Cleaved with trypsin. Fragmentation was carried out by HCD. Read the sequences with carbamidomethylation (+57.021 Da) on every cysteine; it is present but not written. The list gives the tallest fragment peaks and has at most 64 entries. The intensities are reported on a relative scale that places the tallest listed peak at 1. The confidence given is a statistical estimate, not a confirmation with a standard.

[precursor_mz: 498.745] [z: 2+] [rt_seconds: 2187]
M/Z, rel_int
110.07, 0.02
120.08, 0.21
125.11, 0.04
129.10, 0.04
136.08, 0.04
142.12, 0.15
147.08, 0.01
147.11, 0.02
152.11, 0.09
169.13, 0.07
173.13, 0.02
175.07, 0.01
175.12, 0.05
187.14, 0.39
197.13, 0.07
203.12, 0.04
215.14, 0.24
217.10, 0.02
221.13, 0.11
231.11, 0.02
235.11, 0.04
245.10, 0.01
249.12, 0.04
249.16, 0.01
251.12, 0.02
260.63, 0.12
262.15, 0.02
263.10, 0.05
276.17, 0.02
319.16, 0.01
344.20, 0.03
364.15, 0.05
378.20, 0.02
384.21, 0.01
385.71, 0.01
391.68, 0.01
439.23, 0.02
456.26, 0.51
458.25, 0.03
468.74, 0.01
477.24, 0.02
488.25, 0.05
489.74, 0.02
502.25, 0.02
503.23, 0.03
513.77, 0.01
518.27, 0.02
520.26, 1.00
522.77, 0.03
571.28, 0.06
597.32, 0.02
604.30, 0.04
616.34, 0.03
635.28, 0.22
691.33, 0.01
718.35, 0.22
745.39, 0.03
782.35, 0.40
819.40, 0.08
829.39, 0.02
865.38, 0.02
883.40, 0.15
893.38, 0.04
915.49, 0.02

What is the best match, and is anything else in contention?
LTFDPM(ox)TR
Conf.: almost certain, 99%

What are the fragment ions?
520.26: y4+ | 456.26: y4-CH4SO+ | 782.35: y6+ | 187.14: a2+ | 215.14: b2+ | 718.35: y6-CH4SO+ | 635.28: y5+ | 120.08: immonium F | 883.40: y7+ | 260.63: y4++ | 221.13: internal-TF-CO | 819.40: y7-CH4SO+ | 197.13: b2-H2O+ | 571.28: y5-CH4SO+ | 263.10: internal-FD | 364.15: internal-TFD | 175.12: y1+ | 235.11: internal-FD-CO | 249.12: internal-TF | 503.23: y4-NH3+ | 344.20: b3-H2O+ | 477.24: b4+ | 217.10: internal-PM(ox)-CO | 231.11: internal-TF-H2O | 276.17: y2+ | 865.38: y7-H2O+ | 489.74: parent-H2O++ | 502.25: y4-H2O+ | 391.68: y6++ | 245.10: internal-PM(ox)